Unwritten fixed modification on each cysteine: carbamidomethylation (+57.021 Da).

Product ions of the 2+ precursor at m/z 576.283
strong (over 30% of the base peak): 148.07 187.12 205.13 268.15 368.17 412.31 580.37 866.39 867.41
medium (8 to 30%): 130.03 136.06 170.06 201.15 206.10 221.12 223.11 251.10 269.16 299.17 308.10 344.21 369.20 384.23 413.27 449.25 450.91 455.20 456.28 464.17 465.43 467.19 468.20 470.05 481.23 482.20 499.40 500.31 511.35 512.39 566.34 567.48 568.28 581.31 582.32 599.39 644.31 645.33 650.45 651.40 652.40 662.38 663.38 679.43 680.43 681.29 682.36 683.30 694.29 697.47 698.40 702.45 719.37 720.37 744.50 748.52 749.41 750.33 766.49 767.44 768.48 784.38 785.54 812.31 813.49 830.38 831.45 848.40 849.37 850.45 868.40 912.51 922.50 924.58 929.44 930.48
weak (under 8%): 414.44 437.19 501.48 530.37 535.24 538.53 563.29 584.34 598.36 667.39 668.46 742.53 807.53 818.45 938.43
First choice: VSVPSNLSYGE
Chance of being right: 0.99
Chemical formula: C50H78N12O19; Calculated mass: 1150.5506 Da; Bond coverage: 8 of 10; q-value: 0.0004; Protein: Kinectin (KTN1, Q86UP2); Residues: 1083-1093
Fragment ions:
| m/z | ion |
|---|---|
| 130.03 | y1-H2O |
| 136.06 | imm(Y) |
| 148.07 | y1 |
| 187.12 | b2 |
| 205.13 | y2 |
| 268.15 | b3-H2O |
| 368.17 | y3 |
| 369.20 | y3 isotope |
| 437.19 | y4-H2O |
| 455.20 | y4 |
| 566.34 | b6-H2O |
| 567.48 | precursor-H2O++ |
| 568.28 | y5 |
| 584.34 | b6 |
| 679.43 | b7-H2O |
| 680.43 | b7-NH3 |
| 682.36 | y6 |
| 683.30 | y6 isotope |
| 697.47 | b7 |
| 784.38 | b8 |
| 848.40 | y8-H2O |
| 849.37 | y8-NH3 |
| 850.45 | y8-NH3 isotope |
| 866.39 | y8 |
| 930.48 | b9-NH3 |

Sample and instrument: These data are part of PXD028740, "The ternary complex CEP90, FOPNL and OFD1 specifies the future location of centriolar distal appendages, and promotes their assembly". Taxon: Homo sapiens. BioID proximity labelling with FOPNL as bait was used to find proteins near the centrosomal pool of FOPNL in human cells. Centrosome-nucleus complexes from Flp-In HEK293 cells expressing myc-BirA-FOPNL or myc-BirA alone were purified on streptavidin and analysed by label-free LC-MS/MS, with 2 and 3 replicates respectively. Recorded for this sample: strain: HEK293 Flp-In T-REx; material: centrosome-nucleus complexes; extract: streptavidin pull-down (BioID). Digest: trypsin. Tandem mass spectra were obtained on Orbitrap Fusion by means of CID fragmentation. Fragment m/z values are accurate only to about 0.5.